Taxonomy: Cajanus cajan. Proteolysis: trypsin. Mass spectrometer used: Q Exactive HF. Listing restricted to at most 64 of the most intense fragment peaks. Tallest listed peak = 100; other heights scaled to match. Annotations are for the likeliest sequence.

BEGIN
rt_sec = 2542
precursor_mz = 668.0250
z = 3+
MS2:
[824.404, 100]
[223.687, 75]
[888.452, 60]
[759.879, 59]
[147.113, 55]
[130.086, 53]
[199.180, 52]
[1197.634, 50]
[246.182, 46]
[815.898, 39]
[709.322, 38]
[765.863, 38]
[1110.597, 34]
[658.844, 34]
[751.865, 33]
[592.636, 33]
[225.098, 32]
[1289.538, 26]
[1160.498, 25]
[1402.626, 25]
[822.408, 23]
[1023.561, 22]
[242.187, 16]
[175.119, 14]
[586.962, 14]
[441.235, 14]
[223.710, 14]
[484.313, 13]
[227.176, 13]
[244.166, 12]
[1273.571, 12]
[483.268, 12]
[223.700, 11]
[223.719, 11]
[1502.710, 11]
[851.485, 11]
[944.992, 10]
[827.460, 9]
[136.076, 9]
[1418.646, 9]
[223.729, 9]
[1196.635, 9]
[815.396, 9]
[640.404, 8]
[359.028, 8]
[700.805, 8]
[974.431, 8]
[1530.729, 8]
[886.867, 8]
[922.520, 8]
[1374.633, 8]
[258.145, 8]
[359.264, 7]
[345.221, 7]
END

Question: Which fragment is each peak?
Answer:
- y1 +K, 147.113
- y2 +V, 246.182
- y3 +I, 359.264
- y5^2 +GA, 244.166
- y8 +PNE, 827.460
- y14^2, 759.879
- y15^2 +E, 824.404
- y16^2 +K, 888.452
- y16^3, 592.636
- y17^2 +L, 944.992
- b2 +IL, 227.176
- b4 +KE, 484.313
- b15^2, 822.408
- y1-NH3, 130.086
- y15-H2O^2, 815.396
- y15-NH3^2, 815.898
- a2, 199.180
- internal LK, 242.187
- internal KE, 258.145
- immonium Y, 136.076

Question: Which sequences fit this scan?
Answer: ILKEGEGYERPNEGAIVK
Estimated probability: 0.99